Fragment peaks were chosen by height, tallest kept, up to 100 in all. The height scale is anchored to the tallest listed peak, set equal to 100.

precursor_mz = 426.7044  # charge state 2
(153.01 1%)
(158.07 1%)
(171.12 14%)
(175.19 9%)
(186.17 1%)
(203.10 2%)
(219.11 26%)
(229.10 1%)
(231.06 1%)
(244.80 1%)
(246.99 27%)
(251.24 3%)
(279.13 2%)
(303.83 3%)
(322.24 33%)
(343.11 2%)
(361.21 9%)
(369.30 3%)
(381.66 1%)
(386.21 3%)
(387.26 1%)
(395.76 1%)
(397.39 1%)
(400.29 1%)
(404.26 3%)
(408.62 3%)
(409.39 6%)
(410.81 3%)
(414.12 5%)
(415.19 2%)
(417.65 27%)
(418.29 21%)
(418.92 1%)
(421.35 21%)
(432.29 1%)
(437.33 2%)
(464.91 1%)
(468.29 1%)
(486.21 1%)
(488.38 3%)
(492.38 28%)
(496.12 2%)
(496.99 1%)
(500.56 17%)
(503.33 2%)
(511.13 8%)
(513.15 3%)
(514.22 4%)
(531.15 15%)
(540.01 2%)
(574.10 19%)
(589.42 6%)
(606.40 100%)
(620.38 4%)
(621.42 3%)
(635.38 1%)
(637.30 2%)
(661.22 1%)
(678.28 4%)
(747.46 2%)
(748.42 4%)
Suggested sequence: DMNAVFR [confident]
Chemical formula: C36H57N11O11S
Monoisotopic mass: 851.3960 Da
Mass error: -2.0 ppm
Explained intensity: 66%
Cleavages seen: 6 of 6
Neutral mass: 851.394 Da
Ion assignments: y1 (175.19); y2 (322.24); y3 (421.35); y4 (492.38); y5 (606.40); y5++ (303.83); y6++ (369.30); b3 (361.21); b5 (531.15); b6 (678.28); y5-NH3 (589.42); b4-H2O (414.12); b5-NH3 (514.22); a2 (219.11); b2 or y4++ (246.99); precursor-H2O++ (417.65)

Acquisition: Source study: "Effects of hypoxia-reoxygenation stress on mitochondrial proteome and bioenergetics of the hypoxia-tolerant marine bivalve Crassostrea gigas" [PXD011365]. The sample material stems from Magallana gigas. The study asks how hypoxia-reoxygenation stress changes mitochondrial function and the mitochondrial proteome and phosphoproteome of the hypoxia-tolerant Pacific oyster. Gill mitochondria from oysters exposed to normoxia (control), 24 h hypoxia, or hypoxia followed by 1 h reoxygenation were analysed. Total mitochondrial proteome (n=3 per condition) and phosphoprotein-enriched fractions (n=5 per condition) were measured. Sample conditions: material: gill mitochondria. Proteins were proteolysed with trypsin. Fragmentation method: CID. Fragment m/z values are accurate only to about 0.5.